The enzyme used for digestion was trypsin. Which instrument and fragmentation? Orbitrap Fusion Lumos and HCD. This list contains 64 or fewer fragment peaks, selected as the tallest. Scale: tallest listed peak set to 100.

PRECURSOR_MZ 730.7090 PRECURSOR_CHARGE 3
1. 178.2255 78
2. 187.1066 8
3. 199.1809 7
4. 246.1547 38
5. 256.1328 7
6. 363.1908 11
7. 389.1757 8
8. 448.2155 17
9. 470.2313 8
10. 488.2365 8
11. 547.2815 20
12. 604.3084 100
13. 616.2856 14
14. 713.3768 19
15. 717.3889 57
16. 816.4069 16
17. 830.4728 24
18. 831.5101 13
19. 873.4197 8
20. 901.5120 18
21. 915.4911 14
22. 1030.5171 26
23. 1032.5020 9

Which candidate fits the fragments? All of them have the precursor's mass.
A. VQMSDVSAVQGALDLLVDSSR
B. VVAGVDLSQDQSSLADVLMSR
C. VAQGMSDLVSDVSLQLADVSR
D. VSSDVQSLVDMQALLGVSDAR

Answer: D, VSSDVQSLVDMQALLGVSDAR. Count the b and y ions that match: 0 for A, 0 for B, 2 for C and 13 for D.

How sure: 99%
Fragment annotation: y6 604.3084 | y7 717.3889 | y2 246.1547 | b10 1030.5171 | y8 830.4728 | y5 547.2815 | y9 901.5120 | y4 448.2155 | b8 816.4069 | b9 915.4911 | b6 616.2856 | b5-H2O 470.2313 | b5 488.2365 | b2 187.1066 | b3-H2O 256.1328